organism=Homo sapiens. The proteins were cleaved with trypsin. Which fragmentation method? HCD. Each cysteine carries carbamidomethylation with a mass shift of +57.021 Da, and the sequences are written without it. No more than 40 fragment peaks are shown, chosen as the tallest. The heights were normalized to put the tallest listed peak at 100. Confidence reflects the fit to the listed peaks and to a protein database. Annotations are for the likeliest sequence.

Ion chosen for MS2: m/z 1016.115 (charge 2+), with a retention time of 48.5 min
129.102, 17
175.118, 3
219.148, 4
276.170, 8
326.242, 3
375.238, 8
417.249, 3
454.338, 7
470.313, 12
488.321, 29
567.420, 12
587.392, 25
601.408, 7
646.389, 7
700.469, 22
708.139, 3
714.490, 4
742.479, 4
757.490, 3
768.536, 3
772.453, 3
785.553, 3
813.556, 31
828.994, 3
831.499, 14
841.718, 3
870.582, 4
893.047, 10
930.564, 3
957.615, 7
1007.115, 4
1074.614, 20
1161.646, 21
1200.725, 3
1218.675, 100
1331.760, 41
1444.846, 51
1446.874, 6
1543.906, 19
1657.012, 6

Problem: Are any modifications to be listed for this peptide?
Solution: No, none.

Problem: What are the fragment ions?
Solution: 175.118 is y1, 646.389 is y6, 831.499 is y8, 930.564 is y9, 1074.614 is y11, 1161.646 is y12, 1218.675 is y13, 1331.760 is y14, 1444.846 is y15, 1543.906 is y16, 772.453 is y16^2, 1657.012 is y17, 828.994 is y17^2, 893.047 is y18^2, 375.238 is b3, 488.321 is b4, 587.392 is b5, 700.469 is b6, 813.556 is b7, 870.582 is b8, 957.615 is b9, 1200.725 is b12, 470.313 is b4-H2O, 219.148 is a2, 1007.115 is prec-H2O^2, 276.170 is FK internal, 326.242 is LVL internal, 454.338 is KLVL internal

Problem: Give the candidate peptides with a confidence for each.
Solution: VFKLVLLGSGSVGKSSLALR (confident)